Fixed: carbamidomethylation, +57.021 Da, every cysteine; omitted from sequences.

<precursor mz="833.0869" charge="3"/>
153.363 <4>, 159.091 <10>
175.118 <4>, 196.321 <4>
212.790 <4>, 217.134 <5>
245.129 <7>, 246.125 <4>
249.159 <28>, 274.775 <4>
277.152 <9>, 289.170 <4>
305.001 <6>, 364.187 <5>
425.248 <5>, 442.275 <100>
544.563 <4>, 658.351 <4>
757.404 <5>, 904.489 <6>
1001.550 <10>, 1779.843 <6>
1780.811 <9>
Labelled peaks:
- y1+ +R, 175.118
- y4+ +PGL, 442.275
- y6+ +TD, 658.351
- y8+ +FV, 904.489
- y9+ +P, 1001.550
- b2+ +LY, 277.152
- b3+ +S, 364.187
- y4-NH3+, 425.248
- a2+, 249.159
- int PF-CO, 217.134
- int PF, 245.129
- imm W, 159.091
Proposed peptide: LYSWAQERPYTTPFVTDPGLR 90%
Mods: none
Molecular formula: C116H169N29O33
Theoretical neutral mass: 2496.2438 Da
Share of listed intensity explained: 78%
Bonds covered: 7 of 20
Protein's organism: Mycobacterium tuberculosis

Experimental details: The sample material stems from Mycobacterium tuberculosis. Sample conditions: material: cells; medium: Middlebrook 7H9 with OADC; extract: whole-cell lysate, in-gel trypsin digest. Cleavage enzyme: trypsin. Instrument | Q Exactive.